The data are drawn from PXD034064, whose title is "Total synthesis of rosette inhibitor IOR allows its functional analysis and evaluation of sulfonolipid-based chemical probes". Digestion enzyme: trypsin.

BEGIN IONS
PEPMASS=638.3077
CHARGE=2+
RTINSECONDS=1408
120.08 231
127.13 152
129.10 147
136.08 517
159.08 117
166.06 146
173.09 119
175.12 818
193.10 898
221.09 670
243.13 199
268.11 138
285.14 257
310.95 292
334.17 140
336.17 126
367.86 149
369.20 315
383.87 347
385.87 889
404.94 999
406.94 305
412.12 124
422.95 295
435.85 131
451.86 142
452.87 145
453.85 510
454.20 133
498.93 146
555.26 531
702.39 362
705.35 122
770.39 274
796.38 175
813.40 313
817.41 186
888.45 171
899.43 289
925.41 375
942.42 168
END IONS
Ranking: {"GYLESK(carb)GEGHR": "75%"}
Observed mass: 1274.601 Da
Identified fragments: 136.08 -> imm(Y), 175.12 -> y1, 193.10 -> a2, 221.09 -> b2, 243.13 -> internal LE, 334.17 -> b3, 369.20 -> y3, 454.20 -> b8++, 555.26 -> y5, 796.38 -> y7-NH3, 813.40 -> y7, 925.41 -> y8-NH3, 942.42 -> y8